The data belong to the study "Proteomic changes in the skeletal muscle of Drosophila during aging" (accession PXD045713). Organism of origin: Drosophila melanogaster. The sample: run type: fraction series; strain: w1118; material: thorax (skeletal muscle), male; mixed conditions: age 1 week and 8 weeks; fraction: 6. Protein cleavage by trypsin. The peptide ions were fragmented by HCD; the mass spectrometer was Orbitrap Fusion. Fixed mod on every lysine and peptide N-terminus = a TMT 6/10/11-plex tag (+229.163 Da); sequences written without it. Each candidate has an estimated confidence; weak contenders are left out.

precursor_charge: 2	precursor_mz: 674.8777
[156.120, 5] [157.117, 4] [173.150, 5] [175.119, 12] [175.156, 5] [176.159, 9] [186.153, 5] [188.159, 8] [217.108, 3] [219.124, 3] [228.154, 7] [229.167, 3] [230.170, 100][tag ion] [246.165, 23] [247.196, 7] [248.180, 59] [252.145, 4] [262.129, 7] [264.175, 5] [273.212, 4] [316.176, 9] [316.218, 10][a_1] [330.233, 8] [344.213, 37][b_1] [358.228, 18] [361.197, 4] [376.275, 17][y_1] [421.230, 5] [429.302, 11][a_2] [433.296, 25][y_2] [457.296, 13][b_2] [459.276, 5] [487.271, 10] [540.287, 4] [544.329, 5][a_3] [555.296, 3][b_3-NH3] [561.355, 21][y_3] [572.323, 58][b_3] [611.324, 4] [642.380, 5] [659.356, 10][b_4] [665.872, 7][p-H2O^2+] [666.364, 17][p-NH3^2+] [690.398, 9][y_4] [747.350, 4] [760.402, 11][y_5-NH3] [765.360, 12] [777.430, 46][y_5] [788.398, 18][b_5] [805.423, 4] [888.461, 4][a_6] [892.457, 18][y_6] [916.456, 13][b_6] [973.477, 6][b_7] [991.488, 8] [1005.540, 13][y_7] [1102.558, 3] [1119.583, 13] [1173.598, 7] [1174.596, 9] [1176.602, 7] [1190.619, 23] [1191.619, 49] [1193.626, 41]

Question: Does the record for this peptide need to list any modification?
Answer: No reportable modification.

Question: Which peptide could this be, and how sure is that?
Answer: NLDSEQGK
Match probability: 0.99
Other possibilities: none in contention